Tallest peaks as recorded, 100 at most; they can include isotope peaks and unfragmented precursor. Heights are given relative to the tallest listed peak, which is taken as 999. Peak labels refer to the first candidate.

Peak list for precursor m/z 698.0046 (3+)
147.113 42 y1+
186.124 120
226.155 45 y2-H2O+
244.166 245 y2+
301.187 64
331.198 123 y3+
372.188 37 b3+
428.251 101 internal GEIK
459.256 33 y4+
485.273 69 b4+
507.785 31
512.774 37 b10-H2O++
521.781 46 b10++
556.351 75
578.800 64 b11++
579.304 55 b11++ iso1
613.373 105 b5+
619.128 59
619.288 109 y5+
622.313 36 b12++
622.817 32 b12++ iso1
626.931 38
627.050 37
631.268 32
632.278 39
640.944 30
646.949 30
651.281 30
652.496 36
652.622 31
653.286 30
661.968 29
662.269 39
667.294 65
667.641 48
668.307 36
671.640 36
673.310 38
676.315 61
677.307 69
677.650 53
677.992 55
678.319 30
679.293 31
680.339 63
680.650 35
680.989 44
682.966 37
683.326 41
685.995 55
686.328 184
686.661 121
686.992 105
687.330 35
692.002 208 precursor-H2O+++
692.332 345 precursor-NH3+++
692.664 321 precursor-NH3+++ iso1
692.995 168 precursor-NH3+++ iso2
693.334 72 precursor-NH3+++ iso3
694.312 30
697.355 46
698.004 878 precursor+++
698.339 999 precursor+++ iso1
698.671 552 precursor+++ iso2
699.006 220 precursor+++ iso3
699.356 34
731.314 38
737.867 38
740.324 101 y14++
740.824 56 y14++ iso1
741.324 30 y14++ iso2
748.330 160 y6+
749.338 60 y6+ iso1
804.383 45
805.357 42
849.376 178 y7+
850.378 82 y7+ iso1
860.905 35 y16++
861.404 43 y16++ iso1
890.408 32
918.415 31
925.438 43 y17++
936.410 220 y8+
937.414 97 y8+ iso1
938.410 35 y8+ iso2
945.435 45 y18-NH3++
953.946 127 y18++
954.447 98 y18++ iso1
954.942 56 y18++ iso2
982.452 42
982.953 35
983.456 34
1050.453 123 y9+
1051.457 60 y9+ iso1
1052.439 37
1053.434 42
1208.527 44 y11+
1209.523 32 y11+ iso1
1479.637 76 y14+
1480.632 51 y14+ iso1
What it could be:
- K(cam)GEIKPSSGTNSTEC(cam)QSPK, 50%
- (cam)-KGEIKPSSGTNSTEC(cam)QSPK, 25%
Observed mass: 2090.992 Da

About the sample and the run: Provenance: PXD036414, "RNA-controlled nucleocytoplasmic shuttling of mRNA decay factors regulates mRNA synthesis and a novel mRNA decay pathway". The specimen is from Saccharomyces cerevisiae. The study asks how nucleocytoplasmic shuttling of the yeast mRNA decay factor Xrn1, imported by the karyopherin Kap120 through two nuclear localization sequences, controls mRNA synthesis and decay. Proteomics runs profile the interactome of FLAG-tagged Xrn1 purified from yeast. The proteins were cleaved with trypsin. The peptide ions were fragmented by HCD; the mass spectrometer was Q Exactive.